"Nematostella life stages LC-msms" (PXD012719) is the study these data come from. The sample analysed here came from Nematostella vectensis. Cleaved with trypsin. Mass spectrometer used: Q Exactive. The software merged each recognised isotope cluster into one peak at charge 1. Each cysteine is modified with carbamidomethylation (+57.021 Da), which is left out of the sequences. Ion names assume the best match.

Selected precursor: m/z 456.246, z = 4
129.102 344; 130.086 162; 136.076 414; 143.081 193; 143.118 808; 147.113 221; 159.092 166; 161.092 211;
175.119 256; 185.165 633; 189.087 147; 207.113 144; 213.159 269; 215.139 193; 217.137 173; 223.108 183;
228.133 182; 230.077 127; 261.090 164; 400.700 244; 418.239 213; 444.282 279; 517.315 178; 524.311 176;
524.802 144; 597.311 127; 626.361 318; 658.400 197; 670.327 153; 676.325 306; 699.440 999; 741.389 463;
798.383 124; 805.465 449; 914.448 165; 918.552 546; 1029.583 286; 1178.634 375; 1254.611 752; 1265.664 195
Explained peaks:
- y1, 147.113
- y6, 626.361
- y7, 741.389
- y1-H2O, 129.102
- y1-NH3, 130.086
- a2, 143.118
Best match: GLNVHFVSNIDGTHLAK
Match probability: 60%